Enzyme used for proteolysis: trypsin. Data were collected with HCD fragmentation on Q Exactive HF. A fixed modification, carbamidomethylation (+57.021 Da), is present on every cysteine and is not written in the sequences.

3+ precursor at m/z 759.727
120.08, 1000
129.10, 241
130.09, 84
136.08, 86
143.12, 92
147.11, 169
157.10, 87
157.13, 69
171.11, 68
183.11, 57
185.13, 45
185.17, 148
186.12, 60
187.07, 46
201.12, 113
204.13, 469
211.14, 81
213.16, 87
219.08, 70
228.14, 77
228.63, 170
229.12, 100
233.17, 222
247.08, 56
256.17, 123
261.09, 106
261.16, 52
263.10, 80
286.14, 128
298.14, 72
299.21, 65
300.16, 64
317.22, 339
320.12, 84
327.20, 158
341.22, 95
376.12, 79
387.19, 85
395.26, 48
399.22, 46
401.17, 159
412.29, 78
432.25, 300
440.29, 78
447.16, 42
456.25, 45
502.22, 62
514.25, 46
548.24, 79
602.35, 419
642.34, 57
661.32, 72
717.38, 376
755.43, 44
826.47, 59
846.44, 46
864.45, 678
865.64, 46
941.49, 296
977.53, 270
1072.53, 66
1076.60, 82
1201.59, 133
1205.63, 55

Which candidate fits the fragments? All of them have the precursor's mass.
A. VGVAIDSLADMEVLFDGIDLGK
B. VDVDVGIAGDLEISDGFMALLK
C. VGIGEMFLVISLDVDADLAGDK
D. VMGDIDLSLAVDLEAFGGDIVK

A, namely VGVAIDSLADMEVLFDGIDLGK.

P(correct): 99%
Fragment assignments: 120.08 (imm F); 864.45 (y8); 204.13 (y2); 602.35 (y6); 717.38 (y7); 317.22 (y3); 432.25 (y4); 941.49 (b10); 977.53 (y9); 129.10 (a2); 233.17 (int. LF-CO); 147.11 (y1); 401.17 (int. DGID); 327.20 (b4); 185.17 (int. VL-CO); 286.14 (int. DGI); 256.17 (b3); 201.12 (int. SL); 261.09 (int. ME); 229.12 (int. ID); 341.22 (int. GVAI); 143.12 (int. VA-CO); 213.16 (int. VL); 157.10 (b2); 387.19 (int. AIDS); 320.12 (int. FDG); 130.09 (y1-NH3); 1076.60 (y10); 263.10 (int. FD); 376.12 (int. DME); 440.29 (b5); 412.29 (a5); 228.14 (int. GVA); 219.08 (int. DM-CO); 157.13 (int. AI-CO); 171.11 (int. VA); 1072.53 (b11); 299.21 (y3-H2O); 300.16 (int. AID); 186.12 (y2-H2O); 826.47 (b9); 183.11 (int. SL-H2O); 642.34 (b7); 247.08 (int. DM); 261.16 (int. LF); 846.44 (y8-H2O); 399.22 (int. VAID); 187.07 (int. AD); 185.13 (int. AI); 755.43 (b8); 447.16 (int. ADME)